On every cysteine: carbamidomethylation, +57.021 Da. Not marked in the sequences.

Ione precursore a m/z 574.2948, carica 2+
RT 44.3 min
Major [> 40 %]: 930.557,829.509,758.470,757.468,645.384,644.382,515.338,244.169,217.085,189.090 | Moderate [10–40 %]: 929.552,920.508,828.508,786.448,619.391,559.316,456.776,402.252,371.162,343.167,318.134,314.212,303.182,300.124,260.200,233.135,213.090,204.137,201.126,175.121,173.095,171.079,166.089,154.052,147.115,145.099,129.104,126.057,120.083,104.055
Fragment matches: y2 (244.17) | y8 (786.45) | y1 (147.12) | imm M (104.06) | b2-H2O (213.09) | y5 (559.32)
Peptide: ETMGGISLDPK
Reliability: very likely
Formula: C48H82N12O18S | Calculated mass: 1146.5591 Da | Explained intensity: 9% | Cleavages seen: 4 of 10 | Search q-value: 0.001

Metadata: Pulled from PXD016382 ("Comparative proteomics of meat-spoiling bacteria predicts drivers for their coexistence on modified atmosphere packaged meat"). The peptides result from digestion with trypsin. Spectra were recorded on Q Exactive HF-X using HCD fragmentation.